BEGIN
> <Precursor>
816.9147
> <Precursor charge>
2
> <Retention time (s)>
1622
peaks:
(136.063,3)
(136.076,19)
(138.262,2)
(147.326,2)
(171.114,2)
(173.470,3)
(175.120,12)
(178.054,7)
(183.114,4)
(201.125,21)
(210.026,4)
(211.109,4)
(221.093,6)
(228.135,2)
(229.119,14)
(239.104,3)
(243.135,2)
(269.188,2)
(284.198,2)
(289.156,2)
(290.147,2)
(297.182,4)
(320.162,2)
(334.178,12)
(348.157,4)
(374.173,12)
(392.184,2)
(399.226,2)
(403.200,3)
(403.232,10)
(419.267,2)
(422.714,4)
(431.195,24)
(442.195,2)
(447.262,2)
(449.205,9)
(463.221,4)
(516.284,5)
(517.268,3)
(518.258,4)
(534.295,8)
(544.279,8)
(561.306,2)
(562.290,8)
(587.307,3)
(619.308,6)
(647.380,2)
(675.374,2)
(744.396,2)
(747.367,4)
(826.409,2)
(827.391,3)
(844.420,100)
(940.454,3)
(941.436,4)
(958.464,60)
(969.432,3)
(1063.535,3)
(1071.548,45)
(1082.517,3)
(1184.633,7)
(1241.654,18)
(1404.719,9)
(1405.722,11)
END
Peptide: EVYGLLNPQTDLDR - 99%
Mods: none
Elemental formula: C71H113N19O25
Theoretical neutral mass: 1631.8155 Da
Share of listed intensity explained: 86%
Protein: Conserved hypopethical protein (KsCSTR_15790, Q1Q1P4)
Measured neutral mass: 1631.815 Da
Order not shown by the fragments: E1-V2
What each peak is: {"y1+": 175.120, "y2+": 290.147, "y3+": 403.232, "y4+": 518.258, "y5+": 619.308, "y6+": 747.367, "y7+": 844.420, "y7++": 422.714, "y8+": 958.464, "y9+": 1071.548, "y10+": 1184.633, "y11+": 1241.654, "y12+": 1404.719, "b2+": 229.119, "b3+": 392.184, "b4+": 449.205, "b5+": 562.290, "b6+": 675.374, "y7-H2O+": 826.409, "y7-NH3+": 827.391, "y8-H2O+": 940.454, "y8-NH3+": 941.436, "b2-H2O+": 211.109, "b3-H2O+": 374.173, "b4-H2O+": 431.195, "b5-H2O+": 544.279, "a2+": 201.125, "a5+": 534.295, "a6+": 647.380, "int(GL)": 171.114, "int(YG)": 221.093, "int(LN)": 228.135, "int(GLL)": 284.198, "int(VYG)": 320.162, "int(YGL)": 334.178, "int(PQTD)": 442.195, "int(YGLL)": 447.262, "Imm-Y": 136.076, "y12+ isotope": 1405.722}

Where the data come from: Sample: Candidatus Kuenenia stuttgartensis. The sample: run type: fraction series; strain: CSTR1; material: cell extract; extract: size exclusion fraction F4 (0.5 mL); fraction: F4. Proteins were proteolysed with trypsin. Spectra were recorded on Orbitrap Fusion using HCD fragmentation.